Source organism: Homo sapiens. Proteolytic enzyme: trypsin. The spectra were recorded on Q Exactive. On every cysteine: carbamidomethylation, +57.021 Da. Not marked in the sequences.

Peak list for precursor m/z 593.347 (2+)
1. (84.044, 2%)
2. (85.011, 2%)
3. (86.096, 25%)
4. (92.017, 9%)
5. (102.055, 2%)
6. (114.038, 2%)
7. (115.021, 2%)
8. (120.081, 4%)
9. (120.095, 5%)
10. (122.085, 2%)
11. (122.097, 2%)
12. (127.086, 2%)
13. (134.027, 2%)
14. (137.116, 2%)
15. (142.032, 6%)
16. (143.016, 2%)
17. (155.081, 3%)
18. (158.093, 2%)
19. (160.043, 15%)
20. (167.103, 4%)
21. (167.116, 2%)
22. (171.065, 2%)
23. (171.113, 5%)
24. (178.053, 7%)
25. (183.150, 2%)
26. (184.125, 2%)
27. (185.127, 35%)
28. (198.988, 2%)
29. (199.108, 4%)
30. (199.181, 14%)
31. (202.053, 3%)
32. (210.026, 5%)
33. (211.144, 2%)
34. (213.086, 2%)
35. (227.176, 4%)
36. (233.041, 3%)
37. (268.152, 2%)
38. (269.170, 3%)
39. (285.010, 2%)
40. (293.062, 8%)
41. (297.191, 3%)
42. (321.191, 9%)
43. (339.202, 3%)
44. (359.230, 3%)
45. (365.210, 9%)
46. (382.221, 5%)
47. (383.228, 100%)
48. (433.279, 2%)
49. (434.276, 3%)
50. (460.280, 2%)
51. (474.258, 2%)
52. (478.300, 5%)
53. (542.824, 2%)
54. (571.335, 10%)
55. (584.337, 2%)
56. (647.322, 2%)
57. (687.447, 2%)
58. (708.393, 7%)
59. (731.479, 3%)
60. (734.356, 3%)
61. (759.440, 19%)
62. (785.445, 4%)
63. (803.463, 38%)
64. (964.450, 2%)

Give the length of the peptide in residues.
10 residues in total.

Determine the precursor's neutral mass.
With 1.00728 as the proton mass, (m/z − 1.00728) × 2 = 1184.679 Da.

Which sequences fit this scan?
TPLR[+10.0083]PLDPTR[+10.0083] (0.95)

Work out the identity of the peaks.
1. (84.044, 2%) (n/a)
2. (85.011, 2%) (n/a)
3. (86.096, 25%) (immonium L/I)
4. (92.017, 9%) (n/a)
5. (102.055, 2%) (n/a)
6. (114.038, 2%) (n/a)
7. (115.021, 2%) (n/a)
8. (120.081, 4%) (n/a)
9. (120.095, 5%) (n/a)
10. (122.085, 2%) (n/a)
11. (122.097, 2%) (n/a)
12. (127.086, 2%) (n/a)
13. (134.027, 2%) (n/a)
14. (137.116, 2%) (n/a)
15. (142.032, 6%) (n/a)
16. (143.016, 2%) (n/a)
17. (155.081, 3%) (n/a)
18. (158.093, 2%) (n/a)
19. (160.043, 15%) (n/a)
20. (167.103, 4%) (n/a)
21. (167.116, 2%) (y1-H2O)
22. (171.065, 2%) (n/a)
23. (171.113, 5%) (a2)
24. (178.053, 7%) (n/a)
25. (183.150, 2%) (internal PL-CO)
26. (184.125, 2%) (n/a)
27. (185.127, 35%) (y1)
28. (198.988, 2%) (n/a)
29. (199.108, 4%) (b2)
30. (199.181, 14%) (n/a)
31. (202.053, 3%) (n/a)
32. (210.026, 5%) (n/a)
33. (211.144, 2%) (internal PL)
34. (213.086, 2%) (internal DP)
35. (227.176, 4%) (n/a)
36. (233.041, 3%) (n/a)
37. (268.152, 2%) (n/a)
38. (269.170, 3%) (n/a)
39. (285.010, 2%) (n/a)
40. (293.062, 8%) (n/a)
41. (297.191, 3%) (n/a)
42. (321.191, 9%) (n/a)
43. (339.202, 3%) (n/a)
44. (359.230, 3%) (n/a)
45. (365.210, 9%) (n/a)
46. (382.221, 5%) (n/a)
47. (383.228, 100%) (y3)
48. (433.279, 2%) (n/a)
49. (434.276, 3%) (n/a)
50. (460.280, 2%) (n/a)
51. (474.258, 2%) (n/a)
52. (478.300, 5%) (b4)
53. (542.824, 2%) (y9^2+)
54. (571.335, 10%) (n/a)
55. (584.337, 2%) (p-H2O^2+)
56. (647.322, 2%) (n/a)
57. (687.447, 2%) (n/a)
58. (708.393, 7%) (y6)
59. (731.479, 3%) (n/a)
60. (734.356, 3%) (n/a)
61. (759.440, 19%) (n/a)
62. (785.445, 4%) (n/a)
63. (803.463, 38%) (b7)
64. (964.450, 2%) (n/a)

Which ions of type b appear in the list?
b2, b4 and b7.